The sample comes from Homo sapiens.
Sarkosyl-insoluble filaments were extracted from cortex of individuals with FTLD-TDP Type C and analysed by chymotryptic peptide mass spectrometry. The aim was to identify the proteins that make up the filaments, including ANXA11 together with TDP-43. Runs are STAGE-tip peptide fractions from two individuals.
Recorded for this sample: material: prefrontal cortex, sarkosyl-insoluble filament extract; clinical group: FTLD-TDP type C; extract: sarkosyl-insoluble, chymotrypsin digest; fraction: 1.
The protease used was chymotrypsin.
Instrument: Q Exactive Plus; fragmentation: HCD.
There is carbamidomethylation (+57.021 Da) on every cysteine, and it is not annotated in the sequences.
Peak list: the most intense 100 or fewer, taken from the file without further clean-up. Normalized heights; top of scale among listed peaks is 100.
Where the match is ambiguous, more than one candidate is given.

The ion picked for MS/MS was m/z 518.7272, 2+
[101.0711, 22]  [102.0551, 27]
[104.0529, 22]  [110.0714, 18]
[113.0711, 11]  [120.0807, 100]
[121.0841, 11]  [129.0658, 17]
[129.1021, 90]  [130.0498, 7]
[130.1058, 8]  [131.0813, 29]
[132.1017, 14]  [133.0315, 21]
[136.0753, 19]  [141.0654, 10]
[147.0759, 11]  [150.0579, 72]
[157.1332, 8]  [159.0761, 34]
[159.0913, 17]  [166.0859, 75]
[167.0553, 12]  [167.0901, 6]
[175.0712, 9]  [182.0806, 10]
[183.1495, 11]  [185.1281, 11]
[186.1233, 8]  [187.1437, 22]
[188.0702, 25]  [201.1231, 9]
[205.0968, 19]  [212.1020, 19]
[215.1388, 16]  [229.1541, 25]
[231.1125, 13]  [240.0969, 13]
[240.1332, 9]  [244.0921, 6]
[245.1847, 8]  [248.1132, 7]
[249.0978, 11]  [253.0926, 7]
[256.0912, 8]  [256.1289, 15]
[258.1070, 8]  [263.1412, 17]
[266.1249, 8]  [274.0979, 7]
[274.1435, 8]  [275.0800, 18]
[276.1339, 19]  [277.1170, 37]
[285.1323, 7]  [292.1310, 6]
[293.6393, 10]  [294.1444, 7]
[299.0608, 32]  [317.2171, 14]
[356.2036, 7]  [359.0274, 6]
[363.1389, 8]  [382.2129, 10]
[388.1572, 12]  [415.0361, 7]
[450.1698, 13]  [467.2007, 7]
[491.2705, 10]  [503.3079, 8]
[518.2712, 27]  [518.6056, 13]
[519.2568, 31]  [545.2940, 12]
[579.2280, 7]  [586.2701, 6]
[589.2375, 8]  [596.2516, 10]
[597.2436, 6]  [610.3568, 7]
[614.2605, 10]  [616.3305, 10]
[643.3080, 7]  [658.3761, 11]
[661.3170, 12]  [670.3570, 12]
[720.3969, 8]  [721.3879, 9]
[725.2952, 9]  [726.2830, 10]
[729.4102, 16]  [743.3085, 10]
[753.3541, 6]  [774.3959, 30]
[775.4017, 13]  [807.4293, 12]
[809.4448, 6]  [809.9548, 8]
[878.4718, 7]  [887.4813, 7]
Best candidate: QHNSFEQF
Assignment confidence: secure, 99%
Could also be: none close
Mods: none
Chemical formula: C46H61N13O15
Calculated mass: 1035.4410 Da
Error: -1.1 ppm
Intensity explained: 27%
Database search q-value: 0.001
Neutral mass: 1035.440 Da
Assigned peaks:
imm. F: 120.0807
y1: 166.0859
y2-NH3: 277.1170
imm. E: 102.0551
a1: 101.0711
y2-H2O: 276.1339
imm. H: 110.0714
b4-NH3: 450.1698
b2-NH3: 249.0978
imm. F 13C: 121.0841
b5: 614.2605
b6-NH3: 726.2830
b5-H2O: 596.2516
b6: 743.3085
b6-H2O: 725.2952
b2: 266.1249
b3-NH3: 363.1389
b4: 467.2007
b2-H2O: 248.1132
a5: 586.2701
y1 13C: 167.0901
b5-NH3: 597.2436